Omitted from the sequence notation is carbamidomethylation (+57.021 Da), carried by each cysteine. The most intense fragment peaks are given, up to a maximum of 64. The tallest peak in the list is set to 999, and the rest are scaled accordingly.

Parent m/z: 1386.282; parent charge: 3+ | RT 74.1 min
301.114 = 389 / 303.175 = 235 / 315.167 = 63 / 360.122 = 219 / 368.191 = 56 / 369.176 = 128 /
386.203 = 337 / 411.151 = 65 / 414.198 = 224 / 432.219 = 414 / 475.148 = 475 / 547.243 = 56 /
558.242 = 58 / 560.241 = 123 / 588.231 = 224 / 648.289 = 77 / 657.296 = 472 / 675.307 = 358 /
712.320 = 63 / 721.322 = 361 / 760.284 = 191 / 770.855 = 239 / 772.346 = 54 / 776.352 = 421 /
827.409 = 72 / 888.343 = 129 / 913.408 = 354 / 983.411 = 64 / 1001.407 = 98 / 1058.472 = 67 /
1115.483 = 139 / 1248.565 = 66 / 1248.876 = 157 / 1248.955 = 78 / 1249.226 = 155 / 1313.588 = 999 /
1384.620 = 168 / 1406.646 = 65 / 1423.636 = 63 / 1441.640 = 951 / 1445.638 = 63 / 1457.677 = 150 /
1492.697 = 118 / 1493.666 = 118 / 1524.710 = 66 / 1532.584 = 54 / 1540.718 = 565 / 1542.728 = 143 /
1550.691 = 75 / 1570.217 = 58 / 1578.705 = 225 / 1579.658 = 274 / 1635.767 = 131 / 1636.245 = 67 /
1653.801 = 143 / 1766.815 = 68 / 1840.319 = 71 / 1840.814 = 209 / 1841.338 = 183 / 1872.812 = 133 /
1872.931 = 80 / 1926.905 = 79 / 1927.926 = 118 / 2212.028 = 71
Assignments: 303.175 -> y2 +QR, 432.219 -> y3 +E, 547.243 -> y4 +D, 675.307 -> y6 +GA, 776.352 -> y7 +T, 913.408 -> y8 +H, 1115.483 -> y9 +W(ox), 558.242 -> y9²⁺, 1313.588 -> y11 +PT, 657.296 -> y11²⁺, 1384.620 -> y12 +A, 1441.640 -> y13 +G, 721.322 -> y13²⁺, 1540.718 -> y14 +V, 770.855 -> y14²⁺, 1653.801 -> y15 +I, 827.409 -> y15²⁺, 1926.905 -> y17 +CL, 2212.028 -> y20 +GLD, 1406.646 -> y25²⁺, 1492.697 -> y27²⁺ +AT, 1578.705 -> y29²⁺ +GD, 301.114 -> b4, 414.198 -> b5 +L, 888.343 -> b9, 1001.407 -> b10 +I, 648.289 -> y11-H2O²⁺, 1423.636 -> y13-H2O, 712.320 -> y13-H2O²⁺, 1635.767 -> y15-H2O, 1570.217 -> y29-NH3²⁺, 983.411 -> b10-H2O, 386.203 -> a5, 360.122 -> internal PM(ox)D, 475.148 -> internal PM(ox)DD, 588.231 -> internal PM(ox)DDI
Plausible peptides:
1) AGGDLPM(ox)DDIGDATNEEVEGLDCLIVGAPTW(ox)HTGADEQR | more likely than not
2) AGGDLP(ox)MDDIGDATNEEVEGLDCLIVGAPTW(ox)HTGADEQR | less likely
Localization is not certain.
Protein: Flavodoxin-like domain-containing protein (PTTT1_LOCUS35102, A0A8J9X989); Position in protein: 60-98; Taxon: Phaeodactylum tricornutum; Observed mass: 4155.824 Da

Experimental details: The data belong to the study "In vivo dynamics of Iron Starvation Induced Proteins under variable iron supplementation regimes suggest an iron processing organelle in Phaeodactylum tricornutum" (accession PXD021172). Source species: Phaeodactylum tricornutum. The sample: material: cells. The proteins were cleaved with trypsin. The measurements were made on Q Exactive Plus.